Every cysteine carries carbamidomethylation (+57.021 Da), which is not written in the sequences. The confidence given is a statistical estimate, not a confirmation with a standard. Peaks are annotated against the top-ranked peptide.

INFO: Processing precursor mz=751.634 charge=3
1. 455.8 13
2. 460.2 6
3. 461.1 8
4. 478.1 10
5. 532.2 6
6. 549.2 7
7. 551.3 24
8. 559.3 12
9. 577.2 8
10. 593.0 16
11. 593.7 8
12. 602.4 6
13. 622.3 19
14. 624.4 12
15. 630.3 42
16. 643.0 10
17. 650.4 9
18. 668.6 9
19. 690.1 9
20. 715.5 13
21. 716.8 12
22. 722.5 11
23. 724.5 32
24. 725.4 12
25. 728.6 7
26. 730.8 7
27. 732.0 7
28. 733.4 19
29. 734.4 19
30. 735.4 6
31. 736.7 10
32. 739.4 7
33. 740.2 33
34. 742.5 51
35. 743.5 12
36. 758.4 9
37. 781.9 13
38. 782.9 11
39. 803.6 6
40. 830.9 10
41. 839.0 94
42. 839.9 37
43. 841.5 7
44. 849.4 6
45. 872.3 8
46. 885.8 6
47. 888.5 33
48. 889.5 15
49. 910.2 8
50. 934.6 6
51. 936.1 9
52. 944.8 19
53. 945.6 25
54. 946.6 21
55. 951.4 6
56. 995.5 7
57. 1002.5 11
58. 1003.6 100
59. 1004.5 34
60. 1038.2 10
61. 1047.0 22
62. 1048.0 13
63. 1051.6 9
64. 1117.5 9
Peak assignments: y6 622.3, y8 2+ +CK 455.8, y11 2+ +VCD 643.0, y12 2+ +Y 724.5, y13 2+ +D 781.9, y14 2+ +N 839.0, y15 2+ +V 888.5, y17 2+ +DD 1003.6, y18 2+ +S 1047.0, b4 478.1, b5 +V 577.2, y7-NH3 733.4, b4-H2O 460.2, b5-H2O 559.3, b8-H2O 951.4, a5 549.2
Match: CSDDVNDYVCDCKPGYTGK
P(correct): 99%
Modifications: only the fixed ones
Elemental formula: C91H137N25O36S3
Share of listed intensity explained: 38%
Bonds covered: 9 of 18
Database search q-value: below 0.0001
Species: Magallana gigas
Order not shown by the fragments: V9-D11, C12-K13, P14-K19

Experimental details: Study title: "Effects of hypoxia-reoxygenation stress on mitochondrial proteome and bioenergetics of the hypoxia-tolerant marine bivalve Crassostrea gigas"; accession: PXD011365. Organism(s): Magallana gigas. Experimental condition: material: gill mitochondria; extract: phosphoprotein-enriched mitochondrial proteins. The digestion used trypsin. Expect fragment mass errors of up to 0.5 m/z.